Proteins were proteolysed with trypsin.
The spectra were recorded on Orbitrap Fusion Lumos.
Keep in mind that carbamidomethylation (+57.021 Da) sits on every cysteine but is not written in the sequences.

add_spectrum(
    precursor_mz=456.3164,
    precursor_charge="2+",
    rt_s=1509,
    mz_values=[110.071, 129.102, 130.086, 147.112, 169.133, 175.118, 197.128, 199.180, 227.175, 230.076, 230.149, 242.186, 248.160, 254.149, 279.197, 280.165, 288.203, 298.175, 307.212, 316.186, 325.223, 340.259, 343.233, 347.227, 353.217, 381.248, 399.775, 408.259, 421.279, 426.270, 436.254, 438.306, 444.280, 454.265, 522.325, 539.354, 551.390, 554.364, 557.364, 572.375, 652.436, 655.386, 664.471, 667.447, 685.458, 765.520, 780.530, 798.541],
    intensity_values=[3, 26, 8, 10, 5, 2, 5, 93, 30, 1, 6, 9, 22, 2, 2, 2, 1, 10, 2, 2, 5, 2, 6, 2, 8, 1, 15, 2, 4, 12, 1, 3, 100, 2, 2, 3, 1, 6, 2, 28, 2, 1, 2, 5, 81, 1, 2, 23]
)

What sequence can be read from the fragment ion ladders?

Precursor m/z 456.3164, charge 2+, neutral mass 910.618 Da.

y fragments, read from the C-terminus, starting with one water and one proton (19.018):
y1 147.112: +128.094 = K
y2 248.160: +101.048 = T
y3 347.227: +99.067 = V
y4 444.280: +97.053 = P
y5 572.375: +128.095 = K
y6 685.458: +113.083 = L/I
y7 798.541: +113.083 = L/I
Step from the final y ion to the whole peptide (MH+): 113.08 = L/I

For the b series, read from the N-terminus and start from a proton (1.007):
b2 227.175: +226.168 = a gap consistent with L/I + L/I
b3 340.259: +113.084 = L/I
b(n) 664.471: +324.212 = residues not identified by this step
b(n) 765.520: +101.049 = T
How far from the last b ion to MH+ minus water? 128.09 = K

Record: peptide IILKPVTK, matched; mass 910.622 Da, calculated. The mass differences alone cannot distinguish L from I.

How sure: 99%
What each peak is: 147.112 (y1), 248.160 (y2), 347.227 (y3), 444.280 (y4), 572.375 (y5), 685.458 (y6), 343.233 (y6 2+), 798.541 (y7), 399.775 (y7 2+), 227.175 (b2), 340.259 (b3), 664.471 (b6), 765.520 (b7), 129.102 (y1-H2O), 130.086 (y1-NH3), 230.149 (y2-H2O), 426.270 (y4-H2O), 554.364 (y5-H2O), 667.447 (y6-H2O), 780.530 (y7-H2O), 199.180 (a2), 169.133 (int. PV-CO), 197.128 (int. PV), 242.186 (int. LK), 280.165 (int. PVT-H2O), 298.175 (int. PVT), 325.223 (int. KPV), 438.306 (int. LKPV)